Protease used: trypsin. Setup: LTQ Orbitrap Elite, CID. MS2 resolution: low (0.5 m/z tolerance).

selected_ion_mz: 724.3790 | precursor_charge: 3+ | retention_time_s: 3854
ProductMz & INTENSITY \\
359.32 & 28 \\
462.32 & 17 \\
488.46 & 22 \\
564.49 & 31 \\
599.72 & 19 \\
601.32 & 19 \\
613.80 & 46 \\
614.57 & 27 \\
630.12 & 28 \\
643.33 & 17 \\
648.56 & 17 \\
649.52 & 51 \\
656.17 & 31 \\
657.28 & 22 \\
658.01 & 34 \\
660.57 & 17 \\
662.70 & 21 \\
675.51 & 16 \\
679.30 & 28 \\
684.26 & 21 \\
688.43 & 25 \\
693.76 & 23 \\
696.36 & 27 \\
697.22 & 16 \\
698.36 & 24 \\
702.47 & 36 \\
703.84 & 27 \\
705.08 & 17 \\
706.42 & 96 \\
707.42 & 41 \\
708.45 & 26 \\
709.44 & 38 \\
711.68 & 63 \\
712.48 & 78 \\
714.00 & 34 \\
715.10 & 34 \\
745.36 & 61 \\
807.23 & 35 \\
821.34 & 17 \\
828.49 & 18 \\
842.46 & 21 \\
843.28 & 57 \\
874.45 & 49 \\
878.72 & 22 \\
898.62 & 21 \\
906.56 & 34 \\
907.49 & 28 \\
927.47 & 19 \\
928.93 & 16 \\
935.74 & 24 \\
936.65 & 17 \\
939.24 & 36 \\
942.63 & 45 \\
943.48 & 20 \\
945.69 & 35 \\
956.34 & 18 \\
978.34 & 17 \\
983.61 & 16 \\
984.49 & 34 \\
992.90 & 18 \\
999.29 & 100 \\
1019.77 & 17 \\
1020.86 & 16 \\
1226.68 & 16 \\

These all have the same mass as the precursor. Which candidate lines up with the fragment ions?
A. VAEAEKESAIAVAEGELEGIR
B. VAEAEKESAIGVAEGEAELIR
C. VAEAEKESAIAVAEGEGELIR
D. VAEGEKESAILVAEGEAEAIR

Result: D, VAEGEKESAILVAEGEAEAIR.

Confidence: confident, 99%
Fragment ions:
* 359.32 = y3
* 488.46 = y4
* 688.43 = y6
* 745.36 = y7
* 874.45 = y8
* 945.69 = y9
* 843.28 = y16++
* 564.49 = b11++
* 1226.68 = b12
* 613.80 = b12++
* 649.52 = b13++
* 714.00 = b14++
* 807.23 = b16++
* 842.46 = b17++
* 942.63 = b19++
* 999.29 = b20++
* 927.47 = y9-H2O or y18-H2O++